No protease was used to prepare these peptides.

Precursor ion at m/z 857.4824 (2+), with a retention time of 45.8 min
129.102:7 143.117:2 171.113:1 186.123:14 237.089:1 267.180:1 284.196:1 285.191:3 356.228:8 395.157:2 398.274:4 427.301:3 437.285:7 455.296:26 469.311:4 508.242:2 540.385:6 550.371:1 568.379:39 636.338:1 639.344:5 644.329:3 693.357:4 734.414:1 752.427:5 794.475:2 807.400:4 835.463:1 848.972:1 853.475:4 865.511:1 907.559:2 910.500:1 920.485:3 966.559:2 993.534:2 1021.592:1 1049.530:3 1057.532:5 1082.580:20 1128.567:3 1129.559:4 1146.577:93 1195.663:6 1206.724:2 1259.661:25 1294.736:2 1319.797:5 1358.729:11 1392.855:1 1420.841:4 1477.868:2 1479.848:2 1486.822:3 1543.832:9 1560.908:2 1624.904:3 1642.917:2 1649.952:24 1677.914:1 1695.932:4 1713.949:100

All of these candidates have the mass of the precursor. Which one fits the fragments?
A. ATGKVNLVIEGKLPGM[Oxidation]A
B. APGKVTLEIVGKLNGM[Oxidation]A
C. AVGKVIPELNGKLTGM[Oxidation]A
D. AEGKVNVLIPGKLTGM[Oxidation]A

Answer: C
Totals of matched b and y ions: 5 for A, 5 for B, 26 for C and 12 for D.

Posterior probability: 0.99
Fragment matches: a2 143.117; b2 171.113; int. GK 186.123; y2 237.089; int. VGK 285.191; b4 356.228; y4 395.157; int. GKVI 398.274; a5 427.301; b5-H2O 437.285; b5 455.296; y5 508.242; a6 540.385; b6-H2O 550.371; b6 568.379; y6 636.338; int. PELNGK 639.344; y7 693.357; b8 794.475; y8 807.400; parent-NH3(2+) 848.972; b9 907.559; y9 920.485; b10 1021.592; y10 1049.530; y11-CH4SO 1082.580; y11-H2O 1128.567; y11-NH3 1129.559; y11 1146.577; y12-CH4SO 1195.663; b12 1206.724; y12 1259.661; y13-CH4SO 1294.736; b13 1319.797; y13 1358.729; a14 1392.855; b14 1420.841; b15 1477.868; y15-CH4SO 1479.848; y14 1486.822; y15 1543.832; b16-CH4SO 1560.908; b16 1624.904; y16 1642.917; parent 1713.949